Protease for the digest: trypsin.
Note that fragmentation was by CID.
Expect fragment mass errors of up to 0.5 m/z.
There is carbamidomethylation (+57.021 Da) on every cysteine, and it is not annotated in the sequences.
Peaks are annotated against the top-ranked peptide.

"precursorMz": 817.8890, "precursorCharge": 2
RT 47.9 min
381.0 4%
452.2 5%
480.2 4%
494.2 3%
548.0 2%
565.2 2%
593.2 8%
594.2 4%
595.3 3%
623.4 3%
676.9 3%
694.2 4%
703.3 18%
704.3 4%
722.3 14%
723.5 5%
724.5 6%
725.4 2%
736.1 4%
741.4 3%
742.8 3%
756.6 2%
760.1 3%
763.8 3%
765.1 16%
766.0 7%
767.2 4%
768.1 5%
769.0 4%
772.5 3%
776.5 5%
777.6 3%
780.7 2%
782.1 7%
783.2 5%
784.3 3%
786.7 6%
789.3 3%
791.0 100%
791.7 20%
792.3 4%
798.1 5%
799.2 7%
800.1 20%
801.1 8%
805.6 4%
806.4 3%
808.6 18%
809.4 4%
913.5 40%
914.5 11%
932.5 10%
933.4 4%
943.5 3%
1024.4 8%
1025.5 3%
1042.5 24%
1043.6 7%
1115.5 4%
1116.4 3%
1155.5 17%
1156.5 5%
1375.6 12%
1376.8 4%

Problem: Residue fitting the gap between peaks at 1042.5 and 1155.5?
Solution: Between the peaks lies a gap of 113.0, matching leucine or isoleucine (L/I), for which the residue mass is 113.1.

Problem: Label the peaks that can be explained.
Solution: 452.2 -> a(4); 480.2 -> b(4); 565.2 -> a(5); 593.2 -> b(5); 594.2 -> b(5) 13C; 703.3 -> y(7); 722.3 -> b(6); 723.5 -> b(6) 13C; 808.6 -> precursor-H2O^2; 913.5 -> y(9); 932.5 -> b(8); 933.4 -> b(8) 13C; 1024.4 -> y(10)-H2O; 1042.5 -> y(10); 1043.6 -> y(10) 13C; 1155.5 -> y(11); 1156.5 -> y(11) 13C; 1375.6 -> y(13); 1376.8 -> y(13) 13C

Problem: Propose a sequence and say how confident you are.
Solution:
1) VCGYIEPLPSDAEGK - firm